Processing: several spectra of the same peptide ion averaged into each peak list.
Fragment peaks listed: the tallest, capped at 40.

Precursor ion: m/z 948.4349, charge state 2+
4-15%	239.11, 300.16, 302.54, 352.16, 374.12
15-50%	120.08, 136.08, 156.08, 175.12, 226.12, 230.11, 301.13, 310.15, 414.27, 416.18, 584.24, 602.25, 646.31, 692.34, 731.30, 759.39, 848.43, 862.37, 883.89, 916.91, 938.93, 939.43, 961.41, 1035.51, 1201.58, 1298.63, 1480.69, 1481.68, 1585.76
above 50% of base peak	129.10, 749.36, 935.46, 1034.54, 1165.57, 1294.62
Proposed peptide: N[Deamidated]GDKWEMVSVGPTTSMR - 0.99
Mods: deamidation on N1 | Chemical formula: C79H126N22O28S2 | Intensity explained: 56% | Bond coverage: 9 of 16 | Protein: L(+)-tartrate dehydratase subunit beta (ttdB, P0AC35) | Protein's organism: Escherichia coli | Order taken from the database: N1-K4, P12-M16
Fragment matches:
| m/z | ion |
|---|---|
| 175.12 | y1 |
| 692.34 | y6 |
| 749.36 | y7 |
| 848.43 | y8 |
| 935.46 | y9 |
| 1034.54 | y10 |
| 1165.57 | y11 |
| 1294.62 | y12 |
| 1480.69 | y13 |
| 416.18 | b4 |
| 602.25 | b5 |
| 731.30 | b6 |
| 961.41 | b8 |
| 584.24 | b5-H2O |
| 939.43 | p-H2O++ |
| 300.16 | internal-PTT |
| 1481.68 | y13 13C |

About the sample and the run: Material from Escherichia coli was analysed. Fragmentation technique: HCD.